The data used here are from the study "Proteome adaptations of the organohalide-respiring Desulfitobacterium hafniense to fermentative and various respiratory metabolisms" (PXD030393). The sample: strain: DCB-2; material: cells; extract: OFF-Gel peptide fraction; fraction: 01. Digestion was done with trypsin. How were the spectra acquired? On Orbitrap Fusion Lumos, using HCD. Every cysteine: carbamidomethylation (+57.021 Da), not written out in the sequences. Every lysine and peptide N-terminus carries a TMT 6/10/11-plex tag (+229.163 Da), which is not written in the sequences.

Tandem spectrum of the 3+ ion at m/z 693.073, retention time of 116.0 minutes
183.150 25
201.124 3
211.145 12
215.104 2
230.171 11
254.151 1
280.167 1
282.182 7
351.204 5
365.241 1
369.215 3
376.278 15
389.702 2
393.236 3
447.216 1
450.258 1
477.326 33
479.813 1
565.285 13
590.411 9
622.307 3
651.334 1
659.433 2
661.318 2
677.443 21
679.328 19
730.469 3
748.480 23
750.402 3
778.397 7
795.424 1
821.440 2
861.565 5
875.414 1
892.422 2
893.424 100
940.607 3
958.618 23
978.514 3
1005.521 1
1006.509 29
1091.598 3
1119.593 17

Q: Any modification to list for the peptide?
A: None to report.

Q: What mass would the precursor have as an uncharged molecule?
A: Result 2076.197 Da; calc: (m/z − 1.00728) × 3.

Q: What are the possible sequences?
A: YGDGGVDILPIASLTK, probability 0.99

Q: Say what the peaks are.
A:
183.15	internal LP-28
201.12	internal SL
211.15	internal LP
215.10	internal VD
230.17	intact tag
282.18	internal PIA
365.24	a1
369.22	internal PIAS
376.28	y1
393.24	b1
450.26	b2
477.33	y2
479.81	y7(2+)
565.29	b3
590.41	y3
622.31	b4
651.33	a5
659.43	y4-18
661.32	b5-18
677.44	y4
679.33	b5
730.47	y5-18
748.48	y5
750.40	a6
778.40	b6
861.57	y6
875.41	b7-18
893.42	b7
940.61	y7-18
958.62	y7
978.51	a8
1006.51	b8
1091.60	a9
1119.59	b9

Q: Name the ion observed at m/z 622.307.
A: You are looking at b4 at m/z 622.307, which corresponds to the first 4 residues (YGDG), charge 1+.